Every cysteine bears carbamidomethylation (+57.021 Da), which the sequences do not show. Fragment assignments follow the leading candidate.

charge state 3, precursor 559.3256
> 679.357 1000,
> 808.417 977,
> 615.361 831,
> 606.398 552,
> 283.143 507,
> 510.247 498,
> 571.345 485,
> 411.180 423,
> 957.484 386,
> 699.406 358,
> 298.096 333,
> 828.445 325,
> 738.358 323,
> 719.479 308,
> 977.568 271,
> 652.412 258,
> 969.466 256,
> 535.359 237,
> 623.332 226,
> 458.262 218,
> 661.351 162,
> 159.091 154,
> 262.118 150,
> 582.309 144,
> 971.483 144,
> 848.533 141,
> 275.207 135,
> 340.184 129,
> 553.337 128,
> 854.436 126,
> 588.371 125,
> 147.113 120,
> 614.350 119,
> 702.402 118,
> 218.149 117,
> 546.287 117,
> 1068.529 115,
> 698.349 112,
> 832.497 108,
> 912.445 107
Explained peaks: 147.113 is y_1 | 275.207 is y_2 | 458.262 is b_4 | 535.359 is y_4 | 553.337 is b_5-H2O | 571.345 is b_5 | 606.398 is y_5 | 699.406 is b_6 | 719.479 is y_6 | 828.445 is b_7 | 848.533 is y_7 | 957.484 is b_8 | 977.568 is y_8
Best hit: K[Methyl]VESLQEEIAFLKK - moderate, 65%; KVE[Methyl]SLQEEIAFLKK - very low, 20%
Positional isomers that this scan does not fully resolve.
Protein match: Vimentin (VIM, P08670); Protein positions: 223-236; Organism: Homo sapiens; Neutral mass: 1674.955 Da

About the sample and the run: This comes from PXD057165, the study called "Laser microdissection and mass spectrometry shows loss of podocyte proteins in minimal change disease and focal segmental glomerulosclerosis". Sample organism: Homo sapiens. Recorded for this sample: material: kidney glomeruli (laser-microdissected, FFPE biopsy); clinical group: control (time zero kidney transplant). Digestion: trypsin. Run on Q Exactive.